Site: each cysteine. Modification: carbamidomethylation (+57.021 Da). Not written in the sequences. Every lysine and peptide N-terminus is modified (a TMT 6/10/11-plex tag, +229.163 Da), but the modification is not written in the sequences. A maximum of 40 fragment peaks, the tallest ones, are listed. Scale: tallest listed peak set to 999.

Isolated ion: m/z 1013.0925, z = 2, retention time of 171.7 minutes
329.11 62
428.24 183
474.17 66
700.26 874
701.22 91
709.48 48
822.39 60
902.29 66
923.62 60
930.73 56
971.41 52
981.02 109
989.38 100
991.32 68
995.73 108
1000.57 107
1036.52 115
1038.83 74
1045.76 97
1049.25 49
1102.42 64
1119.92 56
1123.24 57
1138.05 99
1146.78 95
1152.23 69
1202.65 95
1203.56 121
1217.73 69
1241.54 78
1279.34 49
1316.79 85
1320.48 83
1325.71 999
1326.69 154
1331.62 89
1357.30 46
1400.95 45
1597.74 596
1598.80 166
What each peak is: 329.11 = b1 | 428.24 = b2 | 474.17 = y4 | 700.26 = y6 | 701.22 = y6 13C | 709.48 = b5 | 822.39 = b6 | 902.29 = y8 | 923.62 = b7 | 971.41 = y9-H2O | 989.38 = y9 | 1036.52 = b8 | 1102.42 = y10 | 1203.56 = y11 | 1316.79 = y12 | 1325.71 = b11 | 1326.69 = b11 13C | 1597.74 = y15 | 1598.80 = y15 13C
Plausible peptides:
1) VVPALITLSSDPEISVR, 0.99
Molecular formula: C88[13C]4H158N21[15N]O28
Error: -0.8 ppm
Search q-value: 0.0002
Measured neutral mass: 2024.170 Da
Order taken from the database: P3-L5, S10-D11, P12-E13, I14-R17

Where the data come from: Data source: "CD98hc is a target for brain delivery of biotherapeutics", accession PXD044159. The material is from Homo sapiens. The proteins underwent trypsin digestion. Note that the data were acquired on Orbitrap Fusion with CID fragmentation. MS2 resolution: low (0.5 m/z tolerance).